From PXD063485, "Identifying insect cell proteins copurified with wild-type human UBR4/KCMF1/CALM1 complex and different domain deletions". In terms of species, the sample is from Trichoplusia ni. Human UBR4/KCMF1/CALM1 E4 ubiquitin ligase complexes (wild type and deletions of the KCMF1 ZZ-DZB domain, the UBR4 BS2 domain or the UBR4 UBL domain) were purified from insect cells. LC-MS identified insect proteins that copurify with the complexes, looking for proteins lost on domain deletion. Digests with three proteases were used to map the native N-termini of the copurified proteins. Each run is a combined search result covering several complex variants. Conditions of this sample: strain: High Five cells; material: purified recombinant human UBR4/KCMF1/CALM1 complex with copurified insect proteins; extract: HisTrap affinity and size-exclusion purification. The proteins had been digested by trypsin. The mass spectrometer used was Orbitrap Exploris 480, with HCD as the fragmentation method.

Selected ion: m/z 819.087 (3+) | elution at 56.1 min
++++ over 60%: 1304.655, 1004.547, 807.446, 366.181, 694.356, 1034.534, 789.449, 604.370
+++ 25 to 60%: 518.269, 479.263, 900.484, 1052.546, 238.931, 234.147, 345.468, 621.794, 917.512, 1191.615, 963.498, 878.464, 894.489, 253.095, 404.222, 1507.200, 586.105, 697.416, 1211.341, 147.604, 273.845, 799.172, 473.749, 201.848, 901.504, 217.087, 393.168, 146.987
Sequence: DHLLTNLSSAVNDASQNASGLLSK (99%)
Elemental formula: C102H171N31O39
Calculated mass: 2454.2350 Da
Cleavages seen: 13 of 23
Stretches of unproven order: D1-H2, T5-N6, S9-A10, N12-A14, N17-A18, S19-L22, S23-K24
Annotated peaks: 1304.66: y13+ | 1004.55: y10+ | 807.45: b7+ | 366.18: b3+ | 694.36: b6+ | 1034.53: b10-H2O+ | 789.45: y8+ | 604.37: y6+ | 518.27: b10-NH3++ | 479.26: b4+ | 900.48: y9-NH3+ | 1052.55: b10+ | 234.15: y2+ | 917.51: y9+ | 963.50: b9-H2O+ | 894.49: b8+ | 253.10: b2+ | 404.22: b7++